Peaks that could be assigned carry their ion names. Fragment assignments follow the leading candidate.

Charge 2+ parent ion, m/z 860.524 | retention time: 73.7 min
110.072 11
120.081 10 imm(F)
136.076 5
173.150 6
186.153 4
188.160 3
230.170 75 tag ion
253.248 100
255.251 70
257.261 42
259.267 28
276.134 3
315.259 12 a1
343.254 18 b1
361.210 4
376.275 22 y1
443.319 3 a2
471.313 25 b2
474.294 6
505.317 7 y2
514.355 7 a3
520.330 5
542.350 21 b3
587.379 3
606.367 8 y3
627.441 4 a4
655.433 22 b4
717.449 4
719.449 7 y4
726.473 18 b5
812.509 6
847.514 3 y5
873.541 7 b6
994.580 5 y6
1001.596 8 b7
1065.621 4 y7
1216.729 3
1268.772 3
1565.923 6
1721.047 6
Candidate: [TMT6plex]-LQALAFQLTEK[TMT6plex]
Conf.: firm, 99%
Calculated mass: 1719.0337 Da | Matched intensity: 47% | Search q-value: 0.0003 | Protein's organism: Pisum sativum | Neutral mass: 1719.033 Da

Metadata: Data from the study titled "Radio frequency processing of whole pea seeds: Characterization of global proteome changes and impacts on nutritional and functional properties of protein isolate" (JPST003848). The sample was taken from Lathyrus oleraceus subsp. oleraceus. Experimental condition: material: seed protein isolate. Proteins were subjected to digestion with trypsin. These spectra were measured on Q Exactive.